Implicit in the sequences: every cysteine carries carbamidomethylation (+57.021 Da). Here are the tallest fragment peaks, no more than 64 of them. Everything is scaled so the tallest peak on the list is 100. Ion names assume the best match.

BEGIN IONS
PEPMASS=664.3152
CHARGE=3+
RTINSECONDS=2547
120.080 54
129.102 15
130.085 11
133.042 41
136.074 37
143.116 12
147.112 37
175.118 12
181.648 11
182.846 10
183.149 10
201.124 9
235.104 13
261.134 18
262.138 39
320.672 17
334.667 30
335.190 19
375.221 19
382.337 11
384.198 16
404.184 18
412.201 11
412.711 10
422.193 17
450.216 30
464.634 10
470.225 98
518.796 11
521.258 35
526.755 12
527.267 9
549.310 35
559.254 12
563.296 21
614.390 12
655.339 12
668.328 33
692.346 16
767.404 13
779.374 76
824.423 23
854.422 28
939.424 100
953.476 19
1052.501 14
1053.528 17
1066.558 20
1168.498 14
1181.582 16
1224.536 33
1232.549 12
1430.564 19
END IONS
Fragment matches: 147.112: y1 +K, 335.190: y3 +ST, 450.216: y4 +D, 563.296: y5 +I, 692.346: y6 +E, 779.374: y7 +S, 1052.501: y9 +LC, 526.755: y9++, 1224.536: y11 +GD, 422.193: b3 +HFH, 521.258: b4 +V, 261.134: b4++, 668.328: b5 +F, 334.667: b5++, 767.404: b6 +V, 384.198: b6++, 824.423: b7 +G, 412.711: b7++, 470.225: b8++ +D, 129.102: y1-H2O, 130.085: y1-NH3, 404.184: b3-H2O, 120.080: imm F, 133.042: imm C(cam)
Candidate: HFHVFVGDLCSEIDSTK
Estimated confidence: 99%
Mods: only the fixed ones
Elemental formula: C88H131N23O28S
Theoretical neutral mass: 1989.9255 Da
Precursor mass error: -0.8 ppm
Matched intensity: 55%
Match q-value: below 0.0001
Protein: RRM domain-containing protein (tiar-2, Q9U2F5)
Protein positions: 131-147
Organism: Caenorhabditis elegans
Order taken from the database: H1-H3, L9-C10, S15-T16

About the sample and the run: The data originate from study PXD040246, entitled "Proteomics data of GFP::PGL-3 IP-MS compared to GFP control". Origin (species): Caenorhabditis elegans. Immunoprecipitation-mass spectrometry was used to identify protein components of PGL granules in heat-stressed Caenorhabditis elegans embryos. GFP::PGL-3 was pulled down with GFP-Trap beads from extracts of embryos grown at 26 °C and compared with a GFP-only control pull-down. Experimental condition: material: embryos; treatment: heat stress (26 °C); extract: GFP-Trap immunoprecipitation. The protease here was trypsin. Instrument used: Orbitrap Exploris 480. Fragmentation used: HCD.